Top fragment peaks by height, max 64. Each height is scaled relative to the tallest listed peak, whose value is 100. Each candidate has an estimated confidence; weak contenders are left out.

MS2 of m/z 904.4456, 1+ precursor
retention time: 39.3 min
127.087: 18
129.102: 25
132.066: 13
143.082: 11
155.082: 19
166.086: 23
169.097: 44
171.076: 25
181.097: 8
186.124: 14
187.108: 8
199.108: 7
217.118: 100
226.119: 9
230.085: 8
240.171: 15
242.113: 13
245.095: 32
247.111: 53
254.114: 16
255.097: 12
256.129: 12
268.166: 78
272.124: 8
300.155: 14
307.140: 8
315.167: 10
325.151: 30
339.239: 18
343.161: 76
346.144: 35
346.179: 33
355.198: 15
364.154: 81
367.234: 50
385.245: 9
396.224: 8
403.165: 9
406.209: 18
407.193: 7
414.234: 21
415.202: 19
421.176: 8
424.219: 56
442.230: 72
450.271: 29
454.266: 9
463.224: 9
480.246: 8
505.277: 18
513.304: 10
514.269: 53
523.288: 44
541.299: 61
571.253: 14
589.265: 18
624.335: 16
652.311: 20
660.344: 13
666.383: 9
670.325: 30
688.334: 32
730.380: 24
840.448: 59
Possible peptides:
* SSPAVVM(+15.99)PT 0.99
PTMs: oxidation on M7
Monoisotopic mass: 903.4372 Da
Precursor error: +1.3 ppm
Explained intensity: 64%
Bond coverage: 6 of 8
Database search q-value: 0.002
Protein's organism: Homo sapiens
Observed mass: 903.438 Da
Order taken from the database: P8-T9
Interpreted peaks:
| m/z | ion |
|---|---|
| 217.118 | y2 |
| 364.154 | y3 |
| 463.224 | y4 |
| 730.380 | y7 |
| 272.124 | b3 |
| 343.161 | b4 |
| 442.230 | b5 |
| 541.299 | b6 |
| 688.334 | b7 |
| 199.108 | y2-H2O |
| 300.155 | y3-CH4SO |
| 346.144 | y3-H2O |
| 666.383 | y7-CH4SO |
| 325.151 | b4-H2O |
| 424.219 | b5-H2O |
| 523.288 | b6-H2O |
| 624.335 | b7-CH4SO |
| 670.325 | b7-H2O |
| 315.167 | a4 |
| 414.234 | a5 |
| 513.304 | a6 |
| 840.448 | precursor-CH4SO |
| 256.129 | internal SPA |
| 268.166 | internal PAV |
| 346.179 | internal VVM(+15.99) |
| 355.198 | internal SPAV |
| 367.234 | internal PAVV |
| 514.269 | internal PAVVM(+15.99) |

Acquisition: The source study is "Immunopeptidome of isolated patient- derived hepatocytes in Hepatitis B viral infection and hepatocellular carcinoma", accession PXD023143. The sample derives from Homo sapiens. Sample details: extract: HLA-I bound peptides (immunoprecipitation). Was there a digestion step? No, the peptides were measured without protease treatment. The fragmentation method was HCD, and the measurements were made on Orbitrap Fusion Lumos.